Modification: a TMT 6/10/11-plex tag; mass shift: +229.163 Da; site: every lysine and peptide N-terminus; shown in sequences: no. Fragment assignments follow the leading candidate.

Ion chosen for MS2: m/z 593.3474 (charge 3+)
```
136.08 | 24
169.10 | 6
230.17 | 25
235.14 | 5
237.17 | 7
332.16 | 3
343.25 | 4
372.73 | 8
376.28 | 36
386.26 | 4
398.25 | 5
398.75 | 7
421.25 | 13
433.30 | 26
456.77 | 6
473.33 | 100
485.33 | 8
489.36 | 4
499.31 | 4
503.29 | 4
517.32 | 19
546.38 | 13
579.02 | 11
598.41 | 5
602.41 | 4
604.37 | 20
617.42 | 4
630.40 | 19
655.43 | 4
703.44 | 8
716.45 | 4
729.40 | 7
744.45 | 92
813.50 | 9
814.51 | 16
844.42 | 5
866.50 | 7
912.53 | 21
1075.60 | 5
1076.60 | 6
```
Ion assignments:
136.08 → imm. Y
169.10 → internal PA
230.17 → intact tag
237.17 → y2++
332.16 → internal PAY
343.25 → b1
376.28 → y1
473.33 → y2
499.31 → b3-H2O
517.32 → b3
602.41 → a4
604.37 → y3
630.40 → b4
703.44 → y4
716.45 → a5
744.45 → b5
866.50 → y5
912.53 → b7
1075.60 → b8
1076.60 → b8 M+1
Sequence: LSSINPAYVMPK, secure
PTMs: only the fixed ones | Elemental formula: C76[13C]8H138N16[15N]2O21S | Calculated mass: 1777.0214 Da | Mass error: -0.6 ppm | Bond coverage: 9 of 11 | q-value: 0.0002 | Measured neutral mass: 1777.020 Da

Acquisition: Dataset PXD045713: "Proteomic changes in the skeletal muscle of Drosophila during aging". The biological material was derived from Drosophila melanogaster. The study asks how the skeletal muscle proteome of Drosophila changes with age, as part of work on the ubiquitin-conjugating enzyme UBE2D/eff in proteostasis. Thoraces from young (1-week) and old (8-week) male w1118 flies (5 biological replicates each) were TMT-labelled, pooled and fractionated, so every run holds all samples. Proteolysis: trypsin. Tandem mass spectra were obtained on Orbitrap Fusion by means of HCD fragmentation.